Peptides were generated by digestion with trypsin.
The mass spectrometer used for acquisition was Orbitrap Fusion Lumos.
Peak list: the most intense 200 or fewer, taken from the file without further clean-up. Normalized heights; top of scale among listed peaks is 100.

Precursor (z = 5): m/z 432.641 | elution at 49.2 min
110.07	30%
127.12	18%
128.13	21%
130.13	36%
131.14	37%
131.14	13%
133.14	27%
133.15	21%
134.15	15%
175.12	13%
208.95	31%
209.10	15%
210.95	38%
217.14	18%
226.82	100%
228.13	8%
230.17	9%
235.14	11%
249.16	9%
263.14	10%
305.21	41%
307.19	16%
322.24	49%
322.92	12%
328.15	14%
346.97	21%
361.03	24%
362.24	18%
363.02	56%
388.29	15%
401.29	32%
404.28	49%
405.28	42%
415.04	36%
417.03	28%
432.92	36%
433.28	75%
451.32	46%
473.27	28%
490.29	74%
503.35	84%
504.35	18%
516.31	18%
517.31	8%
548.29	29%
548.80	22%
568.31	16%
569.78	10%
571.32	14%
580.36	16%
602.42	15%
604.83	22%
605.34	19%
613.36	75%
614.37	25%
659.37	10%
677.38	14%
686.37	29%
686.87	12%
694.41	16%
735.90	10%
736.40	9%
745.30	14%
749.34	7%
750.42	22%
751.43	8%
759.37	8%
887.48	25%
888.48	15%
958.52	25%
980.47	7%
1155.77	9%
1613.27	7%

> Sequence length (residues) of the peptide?
The peptide has 17 residues.

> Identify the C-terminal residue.
Arginine, i.e. R.

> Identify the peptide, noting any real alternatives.
[TMTpro]-QGAGAVYLHAHHPDILR
Estimated confidence: 99%

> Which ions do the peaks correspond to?
| m/z | ion |
|---|---|
| 613.36 | y5 |
| 490.29 | b2 |
| 405.28 | a1 |
| 305.21 | intact tag |
| 131.14 | reporter |
| 130.13 | reporter |
| 401.29 | y3 |
| 110.07 | imm H |
| 686.37 | y11²⁺ |
| 548.29 | y9²⁺ |
| 473.27 | b2-NH3 |
| 133.14 | reporter |
| 887.48 | y7 |
| 958.52 | y8 |
| 614.37 | y5 M+1 |
| 750.42 | y6 |
| 548.80 | y9²⁺ M+1 |
| 604.83 | y10²⁺ |
| 133.15 | reporter |
| 128.13 | reporter |
| 605.34 | y10²⁺ M+1 |
| 516.31 | y4 |
| 127.12 | reporter |
| 307.19 | y5²⁺ |
| 134.15 | reporter |
| 888.48 | y7 M+1 |
| 131.14 | reporter |
| 175.12 | y1 |
| 686.87 | y11²⁺ M+1 |
| 735.90 | y12²⁺ |
| 736.40 | y12²⁺ M+1 |
| 517.31 | y4 M+1 |
| 751.43 | y6 M+1 |
| 228.13 | int GAV |

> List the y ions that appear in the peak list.
y1, y3, y4, y5, y6, y7, y8, y9, y10, y11 and y12.

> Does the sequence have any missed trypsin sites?
There are none.

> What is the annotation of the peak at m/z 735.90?
m/z 735.90 = y12²⁺; the last 12 residues (VYLHAHHPDILR), charge 2+.

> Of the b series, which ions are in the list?
b2.